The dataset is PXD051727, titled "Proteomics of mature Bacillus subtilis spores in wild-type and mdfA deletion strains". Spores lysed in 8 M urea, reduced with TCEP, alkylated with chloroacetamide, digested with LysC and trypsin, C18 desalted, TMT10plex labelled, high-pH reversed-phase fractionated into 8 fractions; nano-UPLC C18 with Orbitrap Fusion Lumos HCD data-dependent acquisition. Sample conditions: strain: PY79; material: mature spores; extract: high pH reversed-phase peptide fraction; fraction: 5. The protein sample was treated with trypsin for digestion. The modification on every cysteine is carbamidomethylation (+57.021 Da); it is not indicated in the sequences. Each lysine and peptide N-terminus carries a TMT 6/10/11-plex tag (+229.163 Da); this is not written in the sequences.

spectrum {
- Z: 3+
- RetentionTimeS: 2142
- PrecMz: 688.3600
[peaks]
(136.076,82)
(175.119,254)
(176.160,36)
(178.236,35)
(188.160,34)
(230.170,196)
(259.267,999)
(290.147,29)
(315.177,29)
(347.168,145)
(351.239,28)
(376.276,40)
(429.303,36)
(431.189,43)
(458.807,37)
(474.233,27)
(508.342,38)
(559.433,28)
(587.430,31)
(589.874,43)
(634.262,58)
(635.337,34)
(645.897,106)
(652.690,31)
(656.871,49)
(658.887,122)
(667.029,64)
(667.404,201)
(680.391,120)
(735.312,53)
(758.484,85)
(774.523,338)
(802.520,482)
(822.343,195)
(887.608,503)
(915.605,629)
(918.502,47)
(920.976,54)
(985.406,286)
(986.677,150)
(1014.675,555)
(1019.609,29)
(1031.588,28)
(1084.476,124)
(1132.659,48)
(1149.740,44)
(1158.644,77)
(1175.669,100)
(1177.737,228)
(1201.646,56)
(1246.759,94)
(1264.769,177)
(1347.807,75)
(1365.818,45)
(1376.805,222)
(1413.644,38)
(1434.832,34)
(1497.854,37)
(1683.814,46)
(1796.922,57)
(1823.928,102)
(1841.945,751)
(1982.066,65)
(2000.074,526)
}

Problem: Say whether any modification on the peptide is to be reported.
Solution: Yes (oxidation on M12).

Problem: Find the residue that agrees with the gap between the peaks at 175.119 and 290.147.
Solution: The gap is 115.028, which matches aspartate (D), residue mass 115.027.

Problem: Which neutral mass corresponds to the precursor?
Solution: In daltons, 2062.058, from (m/z − 1.00728) × 3.

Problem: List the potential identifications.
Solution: KGGTLVYSTCTM[+15.9949]DR - 99%

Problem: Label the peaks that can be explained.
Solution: immonium Y at 136.076, y1 at 175.119, whole tag at 230.170, y2 at 290.147, b3++ at 351.239, y4-CH4SO at 474.233, a1 at 559.433, b1 at 587.430, y5-CH4SO at 634.262, p-CH4SO+++ at 667.029, y6-CH4SO at 735.312, a4 at 774.523, b4 at 802.520, y7-CH4SO at 822.343, a5 at 887.608, b5 at 915.605, y8-CH4SO at 985.406, a6 at 986.677, b6 at 1014.675, y9-CH4SO at 1084.476, a7 at 1149.740, b7 at 1177.737, b8-H2O at 1246.759, b8 at 1264.769, b9-H2O at 1347.807, b9 at 1365.818

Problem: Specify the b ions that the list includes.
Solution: b1, b3, b4, b5, b6, b7, b8 and b9.

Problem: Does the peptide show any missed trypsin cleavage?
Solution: The missed-cleavage count is 1, with no cut after K1.

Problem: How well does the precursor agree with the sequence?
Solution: The error is -0.5 ppm relative to the theoretical m/z of 688.3604.